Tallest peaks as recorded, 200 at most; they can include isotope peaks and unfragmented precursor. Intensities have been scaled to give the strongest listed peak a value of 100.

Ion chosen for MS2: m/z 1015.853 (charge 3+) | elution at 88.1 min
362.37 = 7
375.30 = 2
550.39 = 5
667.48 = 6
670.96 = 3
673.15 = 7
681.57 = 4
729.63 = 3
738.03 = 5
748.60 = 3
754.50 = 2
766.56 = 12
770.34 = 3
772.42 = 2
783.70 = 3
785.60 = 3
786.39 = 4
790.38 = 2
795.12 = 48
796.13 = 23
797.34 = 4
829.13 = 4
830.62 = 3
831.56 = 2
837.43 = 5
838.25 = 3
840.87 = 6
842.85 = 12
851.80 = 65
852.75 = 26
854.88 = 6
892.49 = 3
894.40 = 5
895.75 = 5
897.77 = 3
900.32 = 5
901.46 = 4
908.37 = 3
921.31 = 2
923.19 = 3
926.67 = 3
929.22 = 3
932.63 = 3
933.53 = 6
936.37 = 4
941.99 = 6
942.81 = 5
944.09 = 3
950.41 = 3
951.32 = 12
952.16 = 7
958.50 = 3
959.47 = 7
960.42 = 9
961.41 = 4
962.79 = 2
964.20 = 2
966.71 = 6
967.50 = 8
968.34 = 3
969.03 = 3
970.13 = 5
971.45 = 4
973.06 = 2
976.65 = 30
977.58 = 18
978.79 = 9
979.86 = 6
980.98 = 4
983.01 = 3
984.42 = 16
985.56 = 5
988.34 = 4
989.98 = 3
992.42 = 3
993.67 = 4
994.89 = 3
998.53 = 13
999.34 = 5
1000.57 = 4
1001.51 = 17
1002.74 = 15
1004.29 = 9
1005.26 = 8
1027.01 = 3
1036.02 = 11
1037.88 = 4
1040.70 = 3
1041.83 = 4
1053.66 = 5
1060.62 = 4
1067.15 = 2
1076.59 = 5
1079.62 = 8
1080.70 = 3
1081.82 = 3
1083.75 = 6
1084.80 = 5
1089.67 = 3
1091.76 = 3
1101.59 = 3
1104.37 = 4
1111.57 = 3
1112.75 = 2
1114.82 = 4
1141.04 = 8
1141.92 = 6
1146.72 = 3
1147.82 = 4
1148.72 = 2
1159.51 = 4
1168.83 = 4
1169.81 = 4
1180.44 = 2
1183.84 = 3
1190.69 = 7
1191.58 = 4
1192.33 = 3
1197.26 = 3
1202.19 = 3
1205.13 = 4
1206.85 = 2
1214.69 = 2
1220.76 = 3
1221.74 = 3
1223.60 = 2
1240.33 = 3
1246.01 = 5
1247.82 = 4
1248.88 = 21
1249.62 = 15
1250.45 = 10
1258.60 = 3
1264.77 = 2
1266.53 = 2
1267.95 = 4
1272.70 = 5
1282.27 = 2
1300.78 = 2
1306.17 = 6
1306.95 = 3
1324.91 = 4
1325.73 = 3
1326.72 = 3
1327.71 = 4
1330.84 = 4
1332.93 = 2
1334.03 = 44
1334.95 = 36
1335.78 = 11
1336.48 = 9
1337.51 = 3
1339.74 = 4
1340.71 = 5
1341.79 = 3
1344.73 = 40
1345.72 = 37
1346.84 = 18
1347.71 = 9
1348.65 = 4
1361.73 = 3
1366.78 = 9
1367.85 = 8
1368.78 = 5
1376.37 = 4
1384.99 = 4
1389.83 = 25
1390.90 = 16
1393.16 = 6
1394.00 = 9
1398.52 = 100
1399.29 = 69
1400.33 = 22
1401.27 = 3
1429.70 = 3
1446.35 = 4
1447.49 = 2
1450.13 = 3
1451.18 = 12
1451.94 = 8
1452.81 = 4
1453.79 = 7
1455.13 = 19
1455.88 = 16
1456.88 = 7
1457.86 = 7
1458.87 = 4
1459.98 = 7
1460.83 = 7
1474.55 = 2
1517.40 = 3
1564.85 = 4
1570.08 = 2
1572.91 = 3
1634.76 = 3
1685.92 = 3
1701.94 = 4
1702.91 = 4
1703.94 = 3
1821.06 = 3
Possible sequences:
1. HLEGLSEEAIMELNLPTGIPIVYELDK with a sodium ion in place of a proton (+21.982 Da); the site is not settled | 90%
Protein: Phosphoglycerate mutase 1 (Pgam1, Q9DBJ1)
Residues: 196-222
Species: Mus musculus
Neutral mass: 3044.537 Da
Peak annotations:
m/z 375.30: y(3)+
m/z 550.39: b(5)+
m/z 766.56: y(6)+ or b(7)+
m/z 795.12: b(14)++
m/z 851.80: b(15)++
m/z 976.65: y(8)+
m/z 977.58: y(8)+ M+1
m/z 984.42: y(17)++
m/z 1079.62: b(10)+
m/z 1080.70: b(10)+ M+1
m/z 1089.67: y(9)+
m/z 1141.04: b(21)++ or y(20)++
m/z 1146.72: y(10)+
m/z 1248.88: y(22)++
m/z 1334.03: y(24)++
m/z 1336.48: b(24)++
m/z 1344.73: y(12)+
m/z 1345.72: y(12)+ M+1
m/z 1398.52: y(25)++
m/z 1455.13: y(26)++

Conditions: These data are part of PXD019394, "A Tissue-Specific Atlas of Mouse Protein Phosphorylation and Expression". Source organism: Mus musculus. Peptides were produced with trypsin as the protease. These are CID spectra acquired on LTQ Orbitrap. Expect fragment mass errors of up to 0.5 m/z.